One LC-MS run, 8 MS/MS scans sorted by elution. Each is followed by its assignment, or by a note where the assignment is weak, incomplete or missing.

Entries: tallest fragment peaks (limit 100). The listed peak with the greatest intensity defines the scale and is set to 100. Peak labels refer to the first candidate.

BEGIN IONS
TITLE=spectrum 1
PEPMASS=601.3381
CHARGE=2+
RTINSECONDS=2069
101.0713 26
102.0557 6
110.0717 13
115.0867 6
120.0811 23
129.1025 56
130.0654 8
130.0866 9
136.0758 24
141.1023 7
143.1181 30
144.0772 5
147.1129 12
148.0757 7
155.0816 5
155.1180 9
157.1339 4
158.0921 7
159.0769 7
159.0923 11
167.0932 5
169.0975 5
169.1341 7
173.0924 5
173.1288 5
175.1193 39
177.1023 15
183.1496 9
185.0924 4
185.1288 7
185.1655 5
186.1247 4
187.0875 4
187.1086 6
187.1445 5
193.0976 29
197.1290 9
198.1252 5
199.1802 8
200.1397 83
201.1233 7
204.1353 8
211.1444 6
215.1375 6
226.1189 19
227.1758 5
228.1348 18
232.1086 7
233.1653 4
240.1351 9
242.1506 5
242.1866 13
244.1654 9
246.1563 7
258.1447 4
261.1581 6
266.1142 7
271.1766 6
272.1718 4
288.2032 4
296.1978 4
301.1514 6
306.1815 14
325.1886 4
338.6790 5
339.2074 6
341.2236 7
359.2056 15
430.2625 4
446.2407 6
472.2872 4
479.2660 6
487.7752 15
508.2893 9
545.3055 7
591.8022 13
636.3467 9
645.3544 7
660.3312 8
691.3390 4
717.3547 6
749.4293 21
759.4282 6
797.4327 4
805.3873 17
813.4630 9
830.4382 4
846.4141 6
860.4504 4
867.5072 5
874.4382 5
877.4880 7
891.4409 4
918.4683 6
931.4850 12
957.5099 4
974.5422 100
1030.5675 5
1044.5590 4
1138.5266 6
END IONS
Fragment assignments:
| m/z | ion |
|---|---|
| 175.1193 | y1 +R |
| 288.2032 | y2 +L |
| 508.2893 | y4 +GY |
| 636.3467 | y5 +Q |
| 749.4293 | y6 +L |
| 877.4880 | y7 +Q |
| 974.5422 | y8 +P |
| 487.7752 | y8^2 |
| 228.1348 | b2 +(+57.02)-AV |
| 325.1886 | b3 +P |
| 158.0921 | y1-NH3 |
| 271.1766 | y2-NH3 |
| 957.5099 | y8-NH3 |
| 479.2660 | y8-NH3^2 |
| 101.0713 | a1 |
| 200.1397 | a2 |
| 136.0758 | Imm-Y |
Best candidate: (+57.02)-AVPQLQGYLR
Match probability: 0.70
Observed mass: 1200.662 Da

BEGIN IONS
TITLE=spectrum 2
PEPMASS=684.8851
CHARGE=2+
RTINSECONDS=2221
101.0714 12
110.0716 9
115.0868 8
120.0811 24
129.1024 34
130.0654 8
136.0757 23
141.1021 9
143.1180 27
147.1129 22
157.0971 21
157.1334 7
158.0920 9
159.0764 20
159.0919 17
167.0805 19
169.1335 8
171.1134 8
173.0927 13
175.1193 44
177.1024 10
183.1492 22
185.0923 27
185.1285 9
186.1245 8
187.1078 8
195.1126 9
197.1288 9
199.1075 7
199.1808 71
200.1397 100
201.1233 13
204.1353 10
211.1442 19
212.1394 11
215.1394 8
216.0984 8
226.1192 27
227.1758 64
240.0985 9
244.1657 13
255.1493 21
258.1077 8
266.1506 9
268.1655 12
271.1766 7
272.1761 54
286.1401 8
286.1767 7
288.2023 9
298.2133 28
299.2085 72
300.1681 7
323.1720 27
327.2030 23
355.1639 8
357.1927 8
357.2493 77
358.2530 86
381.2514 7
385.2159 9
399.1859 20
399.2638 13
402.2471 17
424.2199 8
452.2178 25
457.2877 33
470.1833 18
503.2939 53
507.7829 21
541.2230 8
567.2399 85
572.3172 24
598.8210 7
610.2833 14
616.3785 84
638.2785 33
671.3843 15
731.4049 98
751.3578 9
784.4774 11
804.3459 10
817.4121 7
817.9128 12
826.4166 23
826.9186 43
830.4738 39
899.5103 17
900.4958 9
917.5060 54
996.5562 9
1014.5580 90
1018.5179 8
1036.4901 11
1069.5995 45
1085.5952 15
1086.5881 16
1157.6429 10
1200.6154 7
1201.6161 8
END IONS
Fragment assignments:
| m/z | ion |
|---|---|
| 175.1193 | y1 +R |
| 272.1761 | y2 +P |
| 457.2877 | y4 +GK |
| 572.3172 | y5 +N(+0.98) |
| 671.3843 | y6 +V |
| 784.4774 | y7 +L |
| 899.5103 | y8 +D |
| 1069.5995 | y10 +GL |
| 300.1681 | b2 +WI |
| 357.1927 | b3 +G |
| 158.0920 | y1-NH3 |
| 255.1493 | y2-NH3 |
| 159.0919 | Imm-W |
Best candidate: WIGLDLVN(+0.98)GKPR
Match probability: 0.90
Formula: C63H101N17O17 | Backbone bonds with an ion: 9 of 11 | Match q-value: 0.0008 | Species: Equus caballus | Observed mass: 1367.756 Da | Order not fixed by the main ion series: W1-I2, G9-K10

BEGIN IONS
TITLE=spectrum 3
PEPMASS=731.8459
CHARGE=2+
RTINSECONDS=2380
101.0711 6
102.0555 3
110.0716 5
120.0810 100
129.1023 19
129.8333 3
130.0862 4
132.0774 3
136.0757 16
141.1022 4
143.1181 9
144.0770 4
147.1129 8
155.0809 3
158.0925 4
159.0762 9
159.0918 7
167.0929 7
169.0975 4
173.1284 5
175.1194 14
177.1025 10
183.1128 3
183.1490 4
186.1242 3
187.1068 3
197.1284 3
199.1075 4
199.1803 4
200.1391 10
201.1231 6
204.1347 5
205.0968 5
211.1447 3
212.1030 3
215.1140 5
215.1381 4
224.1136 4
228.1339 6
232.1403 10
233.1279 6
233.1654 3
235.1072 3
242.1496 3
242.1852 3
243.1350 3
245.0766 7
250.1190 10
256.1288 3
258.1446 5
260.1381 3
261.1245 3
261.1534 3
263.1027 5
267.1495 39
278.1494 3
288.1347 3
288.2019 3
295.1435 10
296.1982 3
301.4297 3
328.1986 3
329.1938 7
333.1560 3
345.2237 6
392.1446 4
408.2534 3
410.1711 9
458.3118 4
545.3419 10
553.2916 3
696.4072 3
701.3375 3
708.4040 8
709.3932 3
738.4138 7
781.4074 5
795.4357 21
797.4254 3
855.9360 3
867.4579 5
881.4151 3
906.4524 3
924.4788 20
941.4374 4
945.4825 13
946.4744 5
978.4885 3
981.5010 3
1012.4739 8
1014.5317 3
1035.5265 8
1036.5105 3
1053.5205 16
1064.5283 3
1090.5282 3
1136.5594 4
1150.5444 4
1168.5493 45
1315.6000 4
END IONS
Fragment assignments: nothing assigned
Best candidate: unidentified
Observed mass: 1461.677 Da

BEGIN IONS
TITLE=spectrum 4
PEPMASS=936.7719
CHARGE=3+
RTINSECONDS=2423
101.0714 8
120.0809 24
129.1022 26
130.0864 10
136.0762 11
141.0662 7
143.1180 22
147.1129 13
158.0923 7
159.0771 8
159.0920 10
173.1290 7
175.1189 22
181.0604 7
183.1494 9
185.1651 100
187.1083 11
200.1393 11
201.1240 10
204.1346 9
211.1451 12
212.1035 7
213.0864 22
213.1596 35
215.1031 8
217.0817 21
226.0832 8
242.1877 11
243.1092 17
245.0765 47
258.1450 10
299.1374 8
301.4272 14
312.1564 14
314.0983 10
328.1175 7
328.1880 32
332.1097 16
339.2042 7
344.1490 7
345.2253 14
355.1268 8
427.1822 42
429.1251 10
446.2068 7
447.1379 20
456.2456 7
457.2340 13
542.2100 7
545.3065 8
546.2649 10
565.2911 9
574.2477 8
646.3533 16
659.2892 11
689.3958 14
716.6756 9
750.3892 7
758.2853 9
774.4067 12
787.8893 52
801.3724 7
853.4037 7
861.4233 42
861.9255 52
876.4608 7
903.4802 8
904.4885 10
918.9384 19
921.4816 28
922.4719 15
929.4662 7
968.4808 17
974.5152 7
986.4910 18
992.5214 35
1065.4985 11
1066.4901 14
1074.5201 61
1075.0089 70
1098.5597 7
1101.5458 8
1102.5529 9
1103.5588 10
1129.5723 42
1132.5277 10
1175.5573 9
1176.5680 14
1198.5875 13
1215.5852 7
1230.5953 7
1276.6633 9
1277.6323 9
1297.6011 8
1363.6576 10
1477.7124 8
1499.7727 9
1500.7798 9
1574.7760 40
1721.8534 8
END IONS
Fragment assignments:
| m/z | ion |
|---|---|
| 175.1189 | y1 +R |
| 345.2253 | y3 +GI |
| 545.3065 | y5 +AE |
| 646.3533 | y6 +T |
| 774.4067 | y7 +Q |
| 921.4816 | y8 +F |
| 992.5214 | y9 +A |
| 1129.5723 | y10 +H |
| 565.2911 | y10^2 |
| 1276.6633 | y11 +F |
| 1363.6576 | y12 +S |
| 1477.7124 | y13 +N |
| 1574.7760 | y14 +P |
| 787.8893 | y14^2 |
| 1721.8534 | y15 +F |
| 861.4233 | y15^2 |
| 918.9384 | y16^2 +D |
| 968.4808 | y17^2 +V |
| 1074.5201 | y19^2 +PD |
| 1175.5573 | y21^2 +SD |
| 1297.6011 | y23^2 +DE |
| 213.1596 | b2 +LV |
| 328.1880 | b3 +D |
| 457.2340 | b4 +E |
| 659.2892 | b6 +SD |
| 158.0923 | y1-NH3 |
| 903.4802 | y8-H2O |
| 974.5152 | y9-H2O |
| 1065.4985 | y19-H2O^2 |
| 185.1651 | a2 |
| 187.1083 | int VD-CO |
| 212.1035 | int PN |
| 213.0864 | int DP |
| 215.1031 | int VD |
| 217.0817 | int ES |
| 245.0765 | int DE |
| 299.1374 | int PNS |
| 312.1564 | int PDV |
| 314.0983 | int DES-H2O |
| 328.1175 | int DPD |
| 332.1097 | int DES |
| 344.1490 | int VDE |
| 427.1822 | int DPDV |
| 446.2068 | int FPNS |
| 447.1379 | int DESD |
| 574.2477 | int PDVDF |
| 101.0714 | Imm-Q |
| 120.0809 | Imm-F |
| 861.9255 | y15^2+i |
| 904.4885 | y8-H2O+i |
Best candidate: LVDESDPDVDFPNSFHAFQTAEGIR with an M+2 precursor
Match probability: 0.99
Formula: C124H180N32O43 | Backbone bonds with an ion: 19 of 24 | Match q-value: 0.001 | Species: Equus caballus | Observed mass: 2807.294 Da (M+2 peak) | Order not fixed by the main ion series: L1-V2, S5-D6, P7-D8, A21-E22, G23-I24

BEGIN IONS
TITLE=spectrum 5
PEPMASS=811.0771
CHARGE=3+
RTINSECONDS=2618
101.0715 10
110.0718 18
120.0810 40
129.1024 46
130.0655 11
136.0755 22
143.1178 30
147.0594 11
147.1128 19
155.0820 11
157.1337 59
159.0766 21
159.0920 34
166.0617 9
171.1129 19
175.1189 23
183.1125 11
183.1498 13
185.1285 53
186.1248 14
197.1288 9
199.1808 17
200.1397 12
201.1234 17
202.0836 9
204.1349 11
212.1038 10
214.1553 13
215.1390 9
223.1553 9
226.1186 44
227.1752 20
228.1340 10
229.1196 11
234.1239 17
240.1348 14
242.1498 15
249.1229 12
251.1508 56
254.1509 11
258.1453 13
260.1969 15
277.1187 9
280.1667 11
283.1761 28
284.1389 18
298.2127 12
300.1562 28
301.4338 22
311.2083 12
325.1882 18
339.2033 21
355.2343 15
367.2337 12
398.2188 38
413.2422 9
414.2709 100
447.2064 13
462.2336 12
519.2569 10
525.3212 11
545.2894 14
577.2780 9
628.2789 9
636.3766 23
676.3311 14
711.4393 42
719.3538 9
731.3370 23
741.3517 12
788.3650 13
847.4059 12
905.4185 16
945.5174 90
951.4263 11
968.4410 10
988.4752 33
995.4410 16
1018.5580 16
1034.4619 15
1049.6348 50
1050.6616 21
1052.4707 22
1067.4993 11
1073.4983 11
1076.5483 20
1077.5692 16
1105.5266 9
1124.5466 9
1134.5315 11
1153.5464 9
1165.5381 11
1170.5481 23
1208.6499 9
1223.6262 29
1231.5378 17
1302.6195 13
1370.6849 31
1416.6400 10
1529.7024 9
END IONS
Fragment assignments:
| m/z | ion |
|---|---|
| 147.1128 | y1 +K |
| 462.2336 | y3 +WE |
| 731.3370 | y5 +PD(+57.02) |
| 788.3650 | y6 +G |
| 951.4263 | y7 +Y |
| 1052.4707 | y8 +T |
| 1165.5381 | y9 +I |
| 1302.6195 | y10 +H |
| 1416.6400 | y11 +N |
| 988.4752 | y15^2 |
| 1067.4993 | y17^2 +SA |
| 185.1285 | b2 +AL |
| 298.2127 | b3 +L |
| 129.1024 | y1-H2O |
| 258.1453 | y2-H2O |
| 130.0655 | y2-NH3^2 |
| 1034.4619 | y8-H2O |
| 367.2337 | b4-H2O |
| 1134.5315 | b19-NH3^2 |
| 157.1337 | a2 |
| 447.2064 | int PWY |
| 577.2780 | int WYLN |
| 110.0718 | Imm-H |
| 136.0755 | Imm-Y |
| 159.0920 | Imm-W |
Best candidate: ALLSAPWYLNHITYGPD(+57.02)WEK
Match probability: 0.70
Observed mass: 2430.209 Da

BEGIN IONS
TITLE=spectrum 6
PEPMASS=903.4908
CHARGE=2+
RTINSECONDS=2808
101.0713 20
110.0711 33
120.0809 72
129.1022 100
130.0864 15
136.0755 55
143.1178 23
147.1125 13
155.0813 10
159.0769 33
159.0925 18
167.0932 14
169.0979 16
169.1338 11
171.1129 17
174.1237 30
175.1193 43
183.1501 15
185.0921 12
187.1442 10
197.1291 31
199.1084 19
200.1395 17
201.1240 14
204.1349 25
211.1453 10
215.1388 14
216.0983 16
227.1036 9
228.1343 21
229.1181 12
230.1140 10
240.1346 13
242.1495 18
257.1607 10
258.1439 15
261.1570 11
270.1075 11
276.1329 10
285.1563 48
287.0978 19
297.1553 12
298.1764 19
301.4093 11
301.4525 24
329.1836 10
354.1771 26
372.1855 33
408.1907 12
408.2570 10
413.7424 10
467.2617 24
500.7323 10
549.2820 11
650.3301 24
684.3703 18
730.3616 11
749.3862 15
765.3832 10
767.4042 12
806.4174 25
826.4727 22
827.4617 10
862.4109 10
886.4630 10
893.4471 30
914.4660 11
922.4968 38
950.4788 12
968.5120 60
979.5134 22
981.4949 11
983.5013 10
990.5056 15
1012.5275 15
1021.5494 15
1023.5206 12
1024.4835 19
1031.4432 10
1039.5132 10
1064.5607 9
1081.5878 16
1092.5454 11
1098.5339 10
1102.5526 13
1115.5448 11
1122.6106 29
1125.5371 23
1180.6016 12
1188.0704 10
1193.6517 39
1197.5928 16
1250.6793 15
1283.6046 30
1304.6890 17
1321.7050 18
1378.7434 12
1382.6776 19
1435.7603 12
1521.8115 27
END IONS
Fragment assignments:
| m/z | ion |
|---|---|
| 175.1193 | y1 +R |
| 922.4968 | y8 |
| 1021.5494 | y9 +V |
| 1122.6106 | y10 +T |
| 1193.6517 | y11 +A |
| 1321.7050 | y12 +Q |
| 1521.8115 | y14 +SL |
| 285.1563 | b2 +(+57.02)-VQ |
| 372.1855 | b3 +S |
| 684.3703 | b6 +LQA |
| 1304.6890 | y12-NH3 |
| 354.1771 | b3-H2O |
| 467.2617 | b4-H2O |
| 767.4042 | b7-H2O |
| 129.1022 | a1 |
| 257.1607 | a2 |
| 240.1346 | int TVG-H2O |
| 258.1439 | int TVG |
| 329.1836 | int QSL |
| 101.0713 | Imm-Q |
| 120.0809 | Imm-F |
Best candidate: (+57.02)-VQSLQATVGTFESILR
Match probability: 0.70
Observed mass: 1804.967 Da

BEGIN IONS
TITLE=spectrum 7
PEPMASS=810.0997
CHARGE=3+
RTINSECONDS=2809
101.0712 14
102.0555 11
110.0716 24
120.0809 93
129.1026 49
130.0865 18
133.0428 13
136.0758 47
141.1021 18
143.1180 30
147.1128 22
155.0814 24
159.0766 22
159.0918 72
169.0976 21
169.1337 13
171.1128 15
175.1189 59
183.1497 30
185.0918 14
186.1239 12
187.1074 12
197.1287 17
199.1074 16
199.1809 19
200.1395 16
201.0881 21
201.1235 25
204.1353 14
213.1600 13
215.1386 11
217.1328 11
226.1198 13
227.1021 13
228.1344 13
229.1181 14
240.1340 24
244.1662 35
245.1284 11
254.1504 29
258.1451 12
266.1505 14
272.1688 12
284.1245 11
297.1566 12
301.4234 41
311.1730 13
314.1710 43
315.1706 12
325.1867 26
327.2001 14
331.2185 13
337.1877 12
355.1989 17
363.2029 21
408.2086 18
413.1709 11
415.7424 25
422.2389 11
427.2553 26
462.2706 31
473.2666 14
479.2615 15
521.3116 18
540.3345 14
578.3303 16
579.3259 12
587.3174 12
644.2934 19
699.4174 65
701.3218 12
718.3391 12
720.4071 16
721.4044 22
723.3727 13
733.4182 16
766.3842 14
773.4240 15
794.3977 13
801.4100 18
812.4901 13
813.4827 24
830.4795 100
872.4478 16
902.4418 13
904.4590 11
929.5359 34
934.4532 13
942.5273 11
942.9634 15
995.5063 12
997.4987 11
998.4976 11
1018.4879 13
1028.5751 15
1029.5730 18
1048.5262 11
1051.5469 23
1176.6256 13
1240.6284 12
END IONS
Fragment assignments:
| m/z | ion |
|---|---|
| 147.1128 | y1 +K |
| 244.1662 | y2 +P |
| 473.2666 | y4 +TQ |
| 733.4182 | y6 +FL |
| 830.4795 | y7 +P |
| 415.7424 | y7^2 |
| 929.5359 | y8 +V |
| 201.0881 | b2 +AE |
| 314.1710 | b3 +L |
| 427.2553 | b4 +L |
| 540.3345 | b5 +I |
| 129.1026 | y1-H2O |
| 130.0865 | y1-NH3 |
| 355.1989 | y3-NH3 |
| 228.1344 | y4-H2O^2 |
| 240.1340 | int TVG-H2O |
| 254.1504 | int VGP |
| 258.1451 | int TVG |
| 284.1245 | int GPE |
| 587.3174 | int PFLTQ |
| 101.0712 | Imm-Q |
| 102.0555 | Imm-E |
| 120.0809 | Imm-F |
| 133.0428 | Imm-C(cam) |
Best candidate: AELLISTVGPEEC(+57.02)VVPFLTQPK with an M+1 precursor
Match probability: 0.90
Formula: C110H179N25O34S | Backbone bonds with an ion: 10 of 21 | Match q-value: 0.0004 | Species: Equus caballus | Observed mass: 2427.277 Da (M+1 peak) | Order not fixed by the main ion series: A1-E2, S6-V14, F17-L18, T19-Q20

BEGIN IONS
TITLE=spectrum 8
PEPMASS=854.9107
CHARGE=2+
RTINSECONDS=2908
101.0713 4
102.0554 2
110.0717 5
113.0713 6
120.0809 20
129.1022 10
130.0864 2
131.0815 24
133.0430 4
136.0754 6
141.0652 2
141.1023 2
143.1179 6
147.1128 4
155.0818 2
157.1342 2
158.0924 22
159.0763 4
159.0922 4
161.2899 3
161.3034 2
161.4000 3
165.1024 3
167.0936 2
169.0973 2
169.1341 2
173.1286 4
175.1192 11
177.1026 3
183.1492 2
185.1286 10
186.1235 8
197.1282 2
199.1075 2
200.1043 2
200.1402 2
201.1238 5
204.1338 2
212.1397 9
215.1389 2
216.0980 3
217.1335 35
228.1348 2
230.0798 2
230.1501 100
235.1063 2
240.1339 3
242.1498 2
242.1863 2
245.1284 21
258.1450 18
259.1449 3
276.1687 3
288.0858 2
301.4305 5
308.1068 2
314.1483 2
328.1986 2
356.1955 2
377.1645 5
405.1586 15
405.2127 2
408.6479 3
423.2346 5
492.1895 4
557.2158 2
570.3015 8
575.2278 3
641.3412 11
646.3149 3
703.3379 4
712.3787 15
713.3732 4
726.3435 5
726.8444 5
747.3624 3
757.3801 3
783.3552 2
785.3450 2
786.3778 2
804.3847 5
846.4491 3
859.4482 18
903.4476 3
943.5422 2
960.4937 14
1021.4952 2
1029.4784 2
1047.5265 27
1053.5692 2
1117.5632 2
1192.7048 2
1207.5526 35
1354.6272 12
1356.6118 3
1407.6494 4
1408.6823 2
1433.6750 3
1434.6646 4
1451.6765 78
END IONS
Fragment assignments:
| m/z | ion |
|---|---|
| 175.1192 | y1 +R |
| 276.1687 | y2 +T |
| 423.2346 | y3 +F |
| 570.3015 | y4 +F |
| 641.3412 | y5 +A |
| 712.3787 | y6 +A |
| 859.4482 | y7 +F |
| 960.4937 | y8 +T |
| 1047.5265 | y9 +S |
| 1207.5526 | y10 +C(+57.02) |
| 1354.6272 | y11 +F |
| 1451.6765 | y12 +P |
| 726.3435 | y12^2 |
| 159.0763 | b1 +(+57.02)-T |
| 258.1450 | b2 +V |
| 158.0924 | y1-NH3 |
| 1434.6646 | y12-NH3 |
| 240.1339 | b2-H2O |
| 131.0815 | a1 |
| 230.1501 | a2 |
| 169.1341 | int VP-CO |
| 197.1282 | int VP |
| 217.1335 | int PF-CO |
| 245.1284 | int PF |
| 308.1068 | int FC(+57.02) |
| 405.1586 | int PFC(+57.02) |
| 492.1895 | int PFC(+57.02)S |
| 120.0809 | Imm-F |
| 133.0430 | Imm-C(cam) |
| 726.8444 | y12^2+i |
Best candidate: (+57.02)-TVPFC(+57.02)STFAAFFTR
Match probability: 0.65
Observed mass: 1707.807 Da

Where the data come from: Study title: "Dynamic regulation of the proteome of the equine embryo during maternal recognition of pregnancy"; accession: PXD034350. Sample source (organism): Equus caballus. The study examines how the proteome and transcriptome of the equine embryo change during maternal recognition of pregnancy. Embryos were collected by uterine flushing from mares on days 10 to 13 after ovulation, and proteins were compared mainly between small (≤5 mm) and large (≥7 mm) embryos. Embryo samples concentrated on 10K Amicon filters, short SDS-PAGE, in-gel reduction, alkylation, LysC and trypsin digestion; nano-LC on a 50 cm C18 EasySpray column coupled to a Q Exactive HF-X, data-dependent acquisition, MaxQuant analysis. The sample: material: embryo (conceptus). For digestion, trypsin was used. The technique used to fragment the peptides was HCD.